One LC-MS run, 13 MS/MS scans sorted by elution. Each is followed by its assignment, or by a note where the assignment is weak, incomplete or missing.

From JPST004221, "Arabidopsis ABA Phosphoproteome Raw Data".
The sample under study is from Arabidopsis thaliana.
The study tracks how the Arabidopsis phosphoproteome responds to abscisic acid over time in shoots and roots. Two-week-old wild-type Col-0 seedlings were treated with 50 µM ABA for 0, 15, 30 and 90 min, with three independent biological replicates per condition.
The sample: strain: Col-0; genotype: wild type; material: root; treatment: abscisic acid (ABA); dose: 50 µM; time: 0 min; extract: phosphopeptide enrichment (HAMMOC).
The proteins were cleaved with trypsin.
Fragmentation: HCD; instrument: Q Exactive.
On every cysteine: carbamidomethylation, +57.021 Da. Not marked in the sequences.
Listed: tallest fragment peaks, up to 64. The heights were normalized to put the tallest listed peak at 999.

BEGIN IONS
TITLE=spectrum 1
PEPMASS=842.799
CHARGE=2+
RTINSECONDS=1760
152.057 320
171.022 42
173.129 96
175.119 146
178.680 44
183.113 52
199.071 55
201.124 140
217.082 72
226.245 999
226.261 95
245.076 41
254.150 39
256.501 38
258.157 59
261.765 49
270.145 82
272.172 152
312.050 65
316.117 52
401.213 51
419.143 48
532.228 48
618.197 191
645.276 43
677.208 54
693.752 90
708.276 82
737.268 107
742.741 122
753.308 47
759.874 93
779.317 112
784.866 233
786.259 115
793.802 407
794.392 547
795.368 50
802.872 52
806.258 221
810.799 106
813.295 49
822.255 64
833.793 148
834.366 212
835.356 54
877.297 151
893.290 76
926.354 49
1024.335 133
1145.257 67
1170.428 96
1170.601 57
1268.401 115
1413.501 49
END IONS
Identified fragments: y1 +R 175.119 | y4 +DM(ox)T(ph) 618.197 | y6 +GM 806.258 | y7 +A 877.297 | y8 +M(ox) 1024.335 | y10 +DE 1268.401 | y12 2+ +SE 742.741 | y13 2+ +S 786.259 | b2 +IS 201.124 | b5 +SED 532.228 | y2-H3PO4 258.157 | y6-H3PO4 708.276 | y7-H3PO4 779.317 | y7-CH4SO 813.295 | y8-H3PO4 926.354 | y10-H3PO4 1170.428 | y12-H3PO4 2+ 693.752 | y13-H3PO4 2+ 737.268 | b2-H2O 183.113 | b3-H2O 270.145 | a2 173.129 | parent-CH4SO 2+ 810.799 | parent-H2O 2+ 833.793 | int(SE-H2O) 199.071 | int(SE) 217.082 | int(ED) 245.076 | int(SSED) 419.143
Best hit: ISSEDEM(ox)AGMDM(ox)T(ph)R (85%); or ISSEDEM(ox)AGM(ox)DMT(ph)R (15%)
Localization is not certain.

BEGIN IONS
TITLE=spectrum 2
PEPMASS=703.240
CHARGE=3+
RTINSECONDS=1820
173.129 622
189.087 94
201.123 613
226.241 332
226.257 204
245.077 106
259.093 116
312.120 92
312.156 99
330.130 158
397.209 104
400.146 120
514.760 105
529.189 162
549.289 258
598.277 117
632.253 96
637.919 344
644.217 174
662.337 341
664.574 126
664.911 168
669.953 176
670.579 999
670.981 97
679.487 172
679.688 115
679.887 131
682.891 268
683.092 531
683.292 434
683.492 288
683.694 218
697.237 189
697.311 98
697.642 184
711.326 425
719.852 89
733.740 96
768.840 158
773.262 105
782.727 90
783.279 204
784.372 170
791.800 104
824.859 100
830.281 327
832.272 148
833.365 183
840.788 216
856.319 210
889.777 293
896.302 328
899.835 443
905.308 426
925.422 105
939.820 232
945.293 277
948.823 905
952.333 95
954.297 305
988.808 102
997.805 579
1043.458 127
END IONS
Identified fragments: y3 +HED 400.146 | y4 +E 529.189 | y5 +D 644.217 | y6 +E 773.262 | y7 +G 830.281 | y12 2+ 782.727 | y14 2+ +DV 889.777 | y15 2+ +E 954.297 | y16 2+ +S 997.805 | b2 +LS 201.123 | y2-H2O 245.077 | y12-H3PO4 2+ 733.740 | y13-H3PO4 2+ 783.279 | y14-H3PO4 2+ 840.788 | y15-H3PO4 2+ 905.308 | y15-H2O 2+ 945.293 | y16-H3PO4 2+ 948.823 | y16-H2O 2+ 988.808 | b3-H2O 312.156 | a2 173.129 | parent-H3PO4 3+ 670.579 | parent-H2O 3+ 697.237
Best hit: LSEDVRS(ph)DS(ph)EGEDEHED (99%)

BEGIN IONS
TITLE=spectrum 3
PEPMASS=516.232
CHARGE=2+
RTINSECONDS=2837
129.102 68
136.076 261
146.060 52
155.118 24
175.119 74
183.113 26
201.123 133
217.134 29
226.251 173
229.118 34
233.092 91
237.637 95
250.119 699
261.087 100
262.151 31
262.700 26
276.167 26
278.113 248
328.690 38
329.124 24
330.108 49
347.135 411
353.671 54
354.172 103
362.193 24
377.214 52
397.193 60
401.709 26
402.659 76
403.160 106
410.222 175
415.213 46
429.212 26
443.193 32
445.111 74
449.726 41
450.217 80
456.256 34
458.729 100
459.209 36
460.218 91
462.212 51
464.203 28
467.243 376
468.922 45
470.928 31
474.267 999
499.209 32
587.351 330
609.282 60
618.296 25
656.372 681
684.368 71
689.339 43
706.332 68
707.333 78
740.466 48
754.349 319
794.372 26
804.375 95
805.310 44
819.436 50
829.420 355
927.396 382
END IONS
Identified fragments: y1 +R 175.119 | y2 +T 276.167 | y3 +T 377.214 | y4 +P 474.267 | y4 2+ 237.637 | y5 +L 587.351 | y6 +S(ph) 754.349 | y7 2+ +Y 459.209 | b2 +NY 278.113 | b3 +S(ph) 445.111 | y4-H2O 456.256 | y6-H3PO4 656.372 | y6-H3PO4 2+ 328.690 | y7-H3PO4 819.436 | y7-H3PO4 2+ 410.222 | b2-NH3 261.087 | b3-H3PO4 347.135 | b4-H3PO4 460.218 | a2 250.119 | parent-H3PO4 2+ 467.243 | Imm-Y 136.076
Best hit: NYS(ph)LPTTR (99%)

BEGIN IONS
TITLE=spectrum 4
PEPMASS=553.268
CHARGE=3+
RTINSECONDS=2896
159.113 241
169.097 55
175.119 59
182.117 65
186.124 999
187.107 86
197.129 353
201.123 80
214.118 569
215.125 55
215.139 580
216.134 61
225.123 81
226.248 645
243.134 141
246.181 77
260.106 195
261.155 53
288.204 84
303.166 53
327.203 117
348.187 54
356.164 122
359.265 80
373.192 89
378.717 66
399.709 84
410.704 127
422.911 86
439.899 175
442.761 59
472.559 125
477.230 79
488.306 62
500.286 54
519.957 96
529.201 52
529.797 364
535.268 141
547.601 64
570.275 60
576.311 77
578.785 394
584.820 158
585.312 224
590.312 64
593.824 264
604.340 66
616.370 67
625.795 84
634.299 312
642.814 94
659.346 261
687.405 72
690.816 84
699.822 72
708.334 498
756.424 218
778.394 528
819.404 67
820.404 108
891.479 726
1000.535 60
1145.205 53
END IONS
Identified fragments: y2 +VK 246.181 | y3 +L 359.265 | y4 +E 488.306 | y5 +Q 616.370 | y6 +A 687.405 | y9 2+ +SKS(ph) 535.268 | y10 2+ +S 578.785 | y11 2+ +Q 642.814 | y12 2+ +M 708.334 | y12 3+ 472.559 | b2 +EI 243.134 | y7-H3PO4 756.424 | y7-H3PO4 2+ 378.717 | y8-H3PO4 2+ 442.761 | y10-H3PO4 2+ 529.797 | y10-NH3 2+ 570.275 | y11-H3PO4 2+ 593.824 | y11-NH3 2+ 634.299 | y12-H3PO4 2+ 659.346 | y12-NH3 2+ 699.822 | b2-H2O 225.123 | b3-H2O 356.164 | a2 215.139 | int(SSK) 303.166 | int(IMQ) 373.192
Best hit: EIMQSSKS(ph)AQELVK (98%)

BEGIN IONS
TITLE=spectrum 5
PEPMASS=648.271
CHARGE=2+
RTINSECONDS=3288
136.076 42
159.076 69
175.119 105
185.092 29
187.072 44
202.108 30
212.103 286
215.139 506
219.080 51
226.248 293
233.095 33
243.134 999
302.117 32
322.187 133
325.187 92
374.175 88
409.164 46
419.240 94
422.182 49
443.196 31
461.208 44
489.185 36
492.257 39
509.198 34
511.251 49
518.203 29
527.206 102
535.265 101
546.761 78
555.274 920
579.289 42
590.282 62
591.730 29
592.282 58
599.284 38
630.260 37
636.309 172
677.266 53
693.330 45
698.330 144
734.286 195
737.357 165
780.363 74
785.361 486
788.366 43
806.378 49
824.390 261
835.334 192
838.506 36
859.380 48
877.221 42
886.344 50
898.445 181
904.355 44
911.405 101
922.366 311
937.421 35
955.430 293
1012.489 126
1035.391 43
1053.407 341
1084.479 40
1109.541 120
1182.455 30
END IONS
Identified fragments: y1 +R 175.119 | y2 +F 322.187 | y3 +S(ph) 489.185 | y5 +ST 677.266 | y6 +G 734.286 | y7 +T 835.334 | y8 +S 922.366 | y9 +M 1053.407 | y9 2+ 527.206 | y10 +E 1182.455 | y10 2+ 591.730 | b2 +LE 243.134 | b3 +M 374.175 | b4 +S 461.208 | y4-H3PO4 492.257 | y5-H3PO4 579.289 | y6-H3PO4 636.309 | y7-H3PO4 737.357 | y7-H2O 2+ 409.164 | y8-H3PO4 824.390 | y8-H2O 904.355 | y9-H3PO4 955.430 | y9-H2O 1035.391 | y9-H2O 2+ 518.203 | y10-H3PO4 1084.479 | b4-H2O 443.196 | a2 215.139 | parent-H3PO4 2+ 599.284 | int(TG) 159.076 | int(MS) 219.080
Best hit: LEMSTGSTS(ph)FR (95%)

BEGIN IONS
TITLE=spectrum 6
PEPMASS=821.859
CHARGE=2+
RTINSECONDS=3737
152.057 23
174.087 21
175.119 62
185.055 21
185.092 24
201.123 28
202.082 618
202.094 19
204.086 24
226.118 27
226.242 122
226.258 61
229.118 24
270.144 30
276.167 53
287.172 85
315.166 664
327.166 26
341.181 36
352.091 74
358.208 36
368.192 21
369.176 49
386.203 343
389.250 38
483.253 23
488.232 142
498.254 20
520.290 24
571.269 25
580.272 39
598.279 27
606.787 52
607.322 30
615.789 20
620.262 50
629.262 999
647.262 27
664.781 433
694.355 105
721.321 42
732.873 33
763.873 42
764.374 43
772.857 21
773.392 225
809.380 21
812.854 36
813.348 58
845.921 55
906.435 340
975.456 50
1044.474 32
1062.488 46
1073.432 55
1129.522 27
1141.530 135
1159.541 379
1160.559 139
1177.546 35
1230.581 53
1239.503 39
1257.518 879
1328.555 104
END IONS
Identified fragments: y1 +R 175.119 | y2 +T 276.167 | y3 +L 389.250 | y4 +M 520.290 | y5 +S 607.322 | y6 +S 694.355 | y7 +D 809.380 | y8 +P 906.435 | y9 +S(ph) 1073.432 | y11 +PS 1257.518 | y11 2+ 629.262 | y12 +A 1328.555 | y12 2+ 664.781 | y13 2+ +I 721.321 | b2 +SN 202.082 | b3 +I 315.166 | b4 +A 386.203 | b5 +P 483.253 | y9-H3PO4 975.456 | y9-H3PO4 2+ 488.232 | y10-H3PO4 1062.488 | y11-H3PO4 1159.541 | y11-H2O 1239.503 | y11-H3PO4 2+ 580.272 | y11-H2O 2+ 620.262 | y12-H3PO4 1230.581 | y12-H3PO4 2+ 615.789 | b2-NH3 185.055 | b4-H2O 368.192 | b4-NH3 369.176 | a2 174.087 | a3 287.172 | a4 358.208 | parent-H2O 2+ 812.854 | parent-NH3 2+ 813.348 | int(PS) 185.092 | int(PSS(ph)) 352.091
Best hit: SNIAPSS(ph)PDSSMLTR (99%)

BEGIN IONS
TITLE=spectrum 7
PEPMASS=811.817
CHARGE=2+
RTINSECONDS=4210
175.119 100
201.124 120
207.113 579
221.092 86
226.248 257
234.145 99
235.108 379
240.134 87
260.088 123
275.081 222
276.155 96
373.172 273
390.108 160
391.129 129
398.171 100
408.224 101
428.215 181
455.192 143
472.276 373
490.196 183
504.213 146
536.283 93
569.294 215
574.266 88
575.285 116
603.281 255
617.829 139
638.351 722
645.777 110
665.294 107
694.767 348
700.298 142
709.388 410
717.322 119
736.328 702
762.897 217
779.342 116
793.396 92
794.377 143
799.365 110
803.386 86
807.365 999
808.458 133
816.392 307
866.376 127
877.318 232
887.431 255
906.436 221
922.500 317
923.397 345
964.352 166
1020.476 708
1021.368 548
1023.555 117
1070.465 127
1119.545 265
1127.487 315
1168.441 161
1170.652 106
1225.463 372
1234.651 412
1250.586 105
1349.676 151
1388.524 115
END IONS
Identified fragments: y1 +R 175.119 | y7 877.318 | y8 +S 964.352 | y9 +G 1021.368 | y10 +F 1168.441 | y11 +G 1225.463 | y12 +Y 1388.524 | y12 2+ 694.767 | b2 +SF 235.108 | b3 +Y 398.171 | b4 +G 455.192 | y7-H3PO4 779.342 | y8-H3PO4 866.376 | y9-H3PO4 923.397 | y10-H3PO4 1070.465 | y11-H3PO4 1127.487 | y12-H3PO4 2+ 645.777 | a2 207.113
Best hit: SFYGFGSGSNS(ph)YNR (70%); or SFYGFGSGS(ph)NSYNR (30%)
Localization is not certain.
Apparently also in the isolation window: NCDPNGPLM(ox)LYVSK (2+), giving y2 234.145 | b2 275.081 | b3 390.108 | y9 1023.555 | y11 1234.651 | y12 1349.676

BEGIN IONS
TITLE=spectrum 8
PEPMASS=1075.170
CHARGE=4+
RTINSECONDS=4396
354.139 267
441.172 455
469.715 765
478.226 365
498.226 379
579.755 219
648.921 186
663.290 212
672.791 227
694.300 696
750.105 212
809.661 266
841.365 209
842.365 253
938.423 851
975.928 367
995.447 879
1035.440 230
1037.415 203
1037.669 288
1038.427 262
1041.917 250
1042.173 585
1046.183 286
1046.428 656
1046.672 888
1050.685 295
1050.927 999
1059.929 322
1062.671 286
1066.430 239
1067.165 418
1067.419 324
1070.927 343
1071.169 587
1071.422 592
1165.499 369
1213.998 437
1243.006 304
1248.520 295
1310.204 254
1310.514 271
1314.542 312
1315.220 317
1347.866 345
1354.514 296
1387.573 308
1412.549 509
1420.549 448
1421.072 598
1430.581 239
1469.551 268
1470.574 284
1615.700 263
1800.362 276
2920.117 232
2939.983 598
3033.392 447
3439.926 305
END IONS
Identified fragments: y4 478.226 | y6 +SE 694.300 | y7 +F 841.365 | y8 +P 938.423 | y8 2+ 469.715 | y9 +G 995.447 | y9 2+ 498.226 | y10 2+ +Y 579.755 | y12 +DN 1387.573 | y14 +VE 1615.700 | y17 2+ +PTH 975.928 | y21 2+ 1213.998 | y21 3+ 809.661 | y24 2+ +GS(ph)G 1354.514 | y26 2+ +DD 1469.551 | y18-NH3 2+ 1050.927 | y26-H3PO4 2+ 1420.549 | b3-H2O 354.139 | b4-H2O 441.172 | b8-H2O 842.365 | b21-H3PO4 2+ 1041.917 | parent-H3PO4 4+ 1050.685 | parent-NH3 4+ 1070.927 | parent-NH3 4+ isotope 1071.169 | parent-NH3 4+ 2nd isotope 1071.422
Best hit: EQNSSGEKENGTVDDGS(ph)GPPDS(ph)PTHVEDNYGPFSETSDR (60%); or EQNS(ph)SGEKENGTVDDGSGPPDS(ph)PTHVEDNYGPFSETSDR (15%); or EQNSS(ph)GEKENGTVDDGSGPPDS(ph)PTHVEDNYGPFSETSDR (5%); or EQNSSGEKENGT(ph)VDDGSGPPDS(ph)PTHVEDNYGPFSETSDR (5%)
Localization is not certain.

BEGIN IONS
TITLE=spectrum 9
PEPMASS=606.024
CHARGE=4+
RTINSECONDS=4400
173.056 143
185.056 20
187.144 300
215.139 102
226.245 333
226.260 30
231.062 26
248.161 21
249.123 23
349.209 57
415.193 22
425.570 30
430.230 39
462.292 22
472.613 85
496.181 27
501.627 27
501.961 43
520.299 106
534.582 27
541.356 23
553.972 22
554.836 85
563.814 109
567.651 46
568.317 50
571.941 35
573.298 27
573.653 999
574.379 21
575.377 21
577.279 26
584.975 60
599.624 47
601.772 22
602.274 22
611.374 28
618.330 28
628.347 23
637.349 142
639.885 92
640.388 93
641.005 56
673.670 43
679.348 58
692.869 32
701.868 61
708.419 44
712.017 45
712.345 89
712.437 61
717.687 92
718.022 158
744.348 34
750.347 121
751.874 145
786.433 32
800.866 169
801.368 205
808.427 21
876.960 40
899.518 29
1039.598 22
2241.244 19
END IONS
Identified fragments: y2 +TK 248.161 | y3 +T 349.209 | y4 +I 462.292 | y5 +L 575.377 | y6 +H 712.437 | y10 1039.598 | y10 2+ 520.299 | y11 2+ +S 563.814 | y12 2+ +F 637.349 | y13 2+ +E 701.868 | y15 2+ +NV 808.427 | y16 2+ +H 876.960 | y16 3+ 584.975 | y20 3+ 750.347 | b2 +GD 173.056 | y12-H2O 2+ 628.347 | y13-H2O 2+ 692.869 | parent-NH3 4+ 601.772
Best hit: GDDDS(ph)VHNVEFSGGNVHLITTK (99%)

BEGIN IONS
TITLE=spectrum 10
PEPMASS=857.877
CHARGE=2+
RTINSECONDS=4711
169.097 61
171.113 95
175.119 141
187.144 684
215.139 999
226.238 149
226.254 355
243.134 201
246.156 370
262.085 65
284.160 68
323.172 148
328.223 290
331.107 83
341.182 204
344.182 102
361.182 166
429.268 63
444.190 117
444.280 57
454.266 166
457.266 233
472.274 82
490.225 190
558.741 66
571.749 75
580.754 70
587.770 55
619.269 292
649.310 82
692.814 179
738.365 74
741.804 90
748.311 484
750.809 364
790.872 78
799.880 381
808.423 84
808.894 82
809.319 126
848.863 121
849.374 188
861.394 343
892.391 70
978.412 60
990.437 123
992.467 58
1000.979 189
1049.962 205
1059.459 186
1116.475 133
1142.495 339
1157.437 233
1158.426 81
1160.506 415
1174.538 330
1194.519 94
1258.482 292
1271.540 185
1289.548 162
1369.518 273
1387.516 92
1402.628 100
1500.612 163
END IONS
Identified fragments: y1 +R 175.119 | y2 +A 246.156 | y3 +D 361.182 | y4 +E 490.225 | y5 +E 619.269 | y6 +E 748.311 | y7 +L 861.394 | y8 +E 990.437 | y9 +S(ph) 1157.437 | y10 +T 1258.482 | y11 +E 1387.516 | y12 +L 1500.612 | y12 2+ 750.809 | b2 +TL 215.139 | b3 +L 328.223 | b4 +E 457.266 | y9-H3PO4 1059.459 | y10-H3PO4 1160.506 | y10-H3PO4 2+ 580.754 | y11-H3PO4 1289.548 | y11-H2O 1369.518 | y12-H3PO4 1402.628 | y12-H2O 2+ 741.804 | a2 187.144 | a4 429.268 | parent-H3PO4 2+ 808.894 | parent-H2O 2+ 848.863 | int(LE) 243.134 | int(LET) 344.182
Best hit: TLLETS(ph)ELEEEDAR (99%)

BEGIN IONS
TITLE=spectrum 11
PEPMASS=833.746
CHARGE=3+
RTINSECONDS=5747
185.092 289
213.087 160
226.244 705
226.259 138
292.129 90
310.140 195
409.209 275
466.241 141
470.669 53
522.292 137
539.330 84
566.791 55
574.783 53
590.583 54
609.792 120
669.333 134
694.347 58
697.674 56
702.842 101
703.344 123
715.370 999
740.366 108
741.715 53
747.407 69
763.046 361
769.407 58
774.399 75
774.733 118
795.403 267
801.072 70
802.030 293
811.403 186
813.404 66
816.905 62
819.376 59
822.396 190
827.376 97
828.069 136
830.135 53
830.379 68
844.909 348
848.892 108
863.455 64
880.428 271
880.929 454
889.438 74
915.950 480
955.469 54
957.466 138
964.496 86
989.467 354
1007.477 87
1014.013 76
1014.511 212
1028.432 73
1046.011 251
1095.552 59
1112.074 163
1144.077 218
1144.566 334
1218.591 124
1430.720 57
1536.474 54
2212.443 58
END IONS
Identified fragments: y4 466.241 | y9 2+ 574.783 | y12 2+ +PAL 715.370 | y15 2+ +GSD 844.909 | y16 2+ +A 880.428 | y17 2+ +A 915.950 | y18 2+ +M(ox) 989.467 | y19 2+ +L 1046.011 | y20 2+ +V 1095.552 | y21 2+ +P 1144.077 | y21 3+ 763.046 | y22 3+ +P 795.403 | b2 +DP 213.087 | b3 +P 310.140 | b4 +V 409.209 | b5 +L 522.292 | b6 +M(ox) 669.333 | b7 +A 740.366 | b8 +A 811.403 | y18-CH4SO 2+ 957.466 | y19-CH4SO 2+ 1014.013 | y21-CH4SO 2+ 1112.074 | b3-H2O 292.129 | b8-CH4SO 747.407 | a2 185.092 | parent-NH3 3+ 828.069 | y16 2+ isotope 880.929
Best hit: DPPVLM(ox)AAGSDPALWQRPDSFGR (99%)

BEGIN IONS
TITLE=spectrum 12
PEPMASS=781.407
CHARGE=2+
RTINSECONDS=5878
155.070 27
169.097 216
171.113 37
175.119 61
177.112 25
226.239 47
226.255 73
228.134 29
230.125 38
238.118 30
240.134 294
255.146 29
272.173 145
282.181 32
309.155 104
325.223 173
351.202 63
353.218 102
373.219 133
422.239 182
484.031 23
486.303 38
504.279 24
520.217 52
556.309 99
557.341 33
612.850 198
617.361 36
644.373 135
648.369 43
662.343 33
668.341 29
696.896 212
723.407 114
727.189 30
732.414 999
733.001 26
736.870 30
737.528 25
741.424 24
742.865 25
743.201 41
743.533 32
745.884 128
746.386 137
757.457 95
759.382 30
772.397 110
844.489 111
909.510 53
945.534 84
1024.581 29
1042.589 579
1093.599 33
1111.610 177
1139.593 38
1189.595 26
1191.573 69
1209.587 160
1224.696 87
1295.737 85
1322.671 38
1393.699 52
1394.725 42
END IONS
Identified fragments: y1 +R 175.119 | y2 +P 272.173 | y3 +T 373.219 | y4 +L 486.303 | y5 +A 557.341 | y6 +S 644.373 | y7 +L 757.457 | y8 +S 844.489 | y9 +T 945.534 | y10 +P 1042.589 | y11 +S(ph) 1209.587 | y12 +I 1322.671 | y13 +A 1393.699 | y14 2+ +P 745.884 | b2 +AP 169.097 | b3 +A 240.134 | b4 +I 353.218 | b5 +S(ph) 520.217 | b12 1189.595 | y2-NH3 255.146 | y10-H2O 1024.581 | y11-H3PO4 1111.610 | y11-H2O 1191.573 | y11-H3PO4 2+ 556.309 | y12-H3PO4 1224.696 | y12-H3PO4 2+ 612.850 | y13-H3PO4 1295.737 | y13-H3PO4 2+ 648.369 | y14-H3PO4 2+ 696.896 | b5-H3PO4 422.239 | a4 325.223 | parent-H3PO4 2+ 732.414 | parent-H2O 2+ 772.397 | int(PAI) 282.181 | y14 2+ isotope 746.386
Best hit: APAIS(ph)PTSLSALTPR (99%)

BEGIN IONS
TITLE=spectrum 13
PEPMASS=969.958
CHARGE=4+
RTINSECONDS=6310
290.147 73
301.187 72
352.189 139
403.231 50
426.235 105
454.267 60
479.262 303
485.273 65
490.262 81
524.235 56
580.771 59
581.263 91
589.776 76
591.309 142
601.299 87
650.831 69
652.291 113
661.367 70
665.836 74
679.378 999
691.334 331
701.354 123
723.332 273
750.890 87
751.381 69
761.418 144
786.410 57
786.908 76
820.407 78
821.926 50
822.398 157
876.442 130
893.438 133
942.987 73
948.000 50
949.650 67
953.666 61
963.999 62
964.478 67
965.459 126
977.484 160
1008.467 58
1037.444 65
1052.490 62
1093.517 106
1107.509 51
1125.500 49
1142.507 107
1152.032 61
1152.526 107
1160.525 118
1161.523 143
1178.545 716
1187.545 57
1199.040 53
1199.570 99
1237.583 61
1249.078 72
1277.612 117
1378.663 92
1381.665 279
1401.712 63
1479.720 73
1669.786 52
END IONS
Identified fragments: y3 +PGK 301.187 | y5 +PS 485.273 | y13 1381.665 | y13 2+ 691.334 | b17 2+ 1037.444 | b19 2+ +PI 1142.507 | b20 2+ +I 1199.040 | y7-H2O 701.354 | parent-H2O 4+ 965.459
Best hit: TSSYPQQQTQLQHY(ph)SSEPIIVPESTFTSFPSPGK (15%); or TSSY(ph)PQQQTQLQHYSSEPIIVPESTFTSFPSPGK (10%); or TSS(ph)YPQQQTQLQHYSSEPIIVPESTFTSFPSPGK (5%); or TS(ph)SYPQQQTQLQHYSSEPIIVPESTFTSFPSPGK (5%)
Localization is not certain.